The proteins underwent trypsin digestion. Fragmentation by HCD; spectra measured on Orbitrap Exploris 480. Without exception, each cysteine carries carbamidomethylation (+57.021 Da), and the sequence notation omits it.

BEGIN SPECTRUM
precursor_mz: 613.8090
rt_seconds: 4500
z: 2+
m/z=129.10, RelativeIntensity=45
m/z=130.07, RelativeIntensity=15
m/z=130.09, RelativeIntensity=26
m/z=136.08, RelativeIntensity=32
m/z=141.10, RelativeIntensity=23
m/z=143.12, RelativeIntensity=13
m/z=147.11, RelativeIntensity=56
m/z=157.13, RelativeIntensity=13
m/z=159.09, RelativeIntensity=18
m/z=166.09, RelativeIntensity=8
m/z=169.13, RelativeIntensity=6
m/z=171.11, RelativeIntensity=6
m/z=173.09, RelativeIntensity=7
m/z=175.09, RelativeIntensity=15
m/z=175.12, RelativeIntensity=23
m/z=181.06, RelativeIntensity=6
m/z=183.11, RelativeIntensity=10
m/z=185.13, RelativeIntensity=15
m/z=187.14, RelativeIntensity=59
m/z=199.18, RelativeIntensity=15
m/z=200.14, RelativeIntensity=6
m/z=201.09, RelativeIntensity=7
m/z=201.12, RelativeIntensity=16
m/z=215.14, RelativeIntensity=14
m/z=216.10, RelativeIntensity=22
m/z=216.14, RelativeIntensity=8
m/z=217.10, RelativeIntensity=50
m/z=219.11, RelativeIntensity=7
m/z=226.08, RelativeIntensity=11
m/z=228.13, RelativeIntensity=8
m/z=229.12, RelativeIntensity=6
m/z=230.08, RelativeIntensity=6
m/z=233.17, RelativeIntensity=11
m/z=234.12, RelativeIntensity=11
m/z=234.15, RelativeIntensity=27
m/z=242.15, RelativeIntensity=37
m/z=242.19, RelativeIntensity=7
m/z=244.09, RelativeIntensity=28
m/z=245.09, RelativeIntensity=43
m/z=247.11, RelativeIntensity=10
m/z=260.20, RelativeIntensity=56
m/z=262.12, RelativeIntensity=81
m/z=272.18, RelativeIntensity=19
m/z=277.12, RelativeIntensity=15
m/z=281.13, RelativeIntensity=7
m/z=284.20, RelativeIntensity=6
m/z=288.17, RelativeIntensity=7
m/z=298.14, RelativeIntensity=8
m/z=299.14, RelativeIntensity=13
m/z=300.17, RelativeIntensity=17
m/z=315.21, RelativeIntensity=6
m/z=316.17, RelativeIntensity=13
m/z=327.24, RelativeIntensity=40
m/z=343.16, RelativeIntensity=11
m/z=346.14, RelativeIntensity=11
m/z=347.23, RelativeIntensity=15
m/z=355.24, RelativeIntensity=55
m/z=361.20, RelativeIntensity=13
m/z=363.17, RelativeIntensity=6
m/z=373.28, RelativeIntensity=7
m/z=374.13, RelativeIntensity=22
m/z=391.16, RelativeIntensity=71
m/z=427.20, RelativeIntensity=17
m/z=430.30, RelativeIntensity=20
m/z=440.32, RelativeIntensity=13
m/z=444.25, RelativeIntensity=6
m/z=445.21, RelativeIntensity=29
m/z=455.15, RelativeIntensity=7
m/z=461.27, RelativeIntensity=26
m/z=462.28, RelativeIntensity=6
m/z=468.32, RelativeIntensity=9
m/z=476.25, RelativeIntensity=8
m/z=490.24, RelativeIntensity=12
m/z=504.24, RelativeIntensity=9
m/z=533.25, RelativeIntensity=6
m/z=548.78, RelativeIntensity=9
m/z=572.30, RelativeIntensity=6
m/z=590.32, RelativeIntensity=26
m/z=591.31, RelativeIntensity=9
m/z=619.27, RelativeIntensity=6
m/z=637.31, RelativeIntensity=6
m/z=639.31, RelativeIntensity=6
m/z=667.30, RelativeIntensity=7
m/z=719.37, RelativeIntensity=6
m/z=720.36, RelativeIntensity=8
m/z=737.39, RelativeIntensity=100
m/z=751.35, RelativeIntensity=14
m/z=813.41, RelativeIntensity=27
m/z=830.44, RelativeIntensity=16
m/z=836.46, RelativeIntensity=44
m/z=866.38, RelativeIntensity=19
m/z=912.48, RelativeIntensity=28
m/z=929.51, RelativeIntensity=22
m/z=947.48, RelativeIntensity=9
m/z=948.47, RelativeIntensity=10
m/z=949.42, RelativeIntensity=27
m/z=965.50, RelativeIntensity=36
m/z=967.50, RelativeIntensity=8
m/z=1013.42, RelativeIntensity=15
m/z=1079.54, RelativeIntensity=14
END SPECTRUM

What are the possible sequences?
{"FNEVFENLSK": "confident"}

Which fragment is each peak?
{"y1": 147.11, "y2": 234.15, "y3": 347.23, "y4": 461.27, "y5": 590.32, "y6": 737.39, "y7": 836.46, "y8": 965.50, "y9": 1079.54, "b2": 262.12, "b3": 391.16, "b4": 490.24, "b5": 637.31, "y1-H2O": 129.10, "y1-NH3": 130.09, "y2-H2O": 216.14, "y4-NH3": 444.25, "y5-H2O": 572.30, "y6-H2O": 719.37, "y6-NH3": 720.36, "y8-NH3": 948.47, "b2-NH3": 245.09, "b3-NH3": 374.13, "a2": 234.12, "a3": 363.17, "internal NEV": 343.16}

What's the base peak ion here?
The peak at m/z 737.39 is the ion y6, which here means the last 6 residues (FENLSK), charge 1+.

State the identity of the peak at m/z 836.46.
Assignment for m/z 836.46: y7, i.e. the last 7 residues (VFENLSK), charge 1+.

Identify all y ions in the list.
y1, y2, y3, y4, y5, y6, y7, y8 and y9.

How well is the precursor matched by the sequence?
Theoretical m/z = 613.8062, thus error = +4.5 ppm.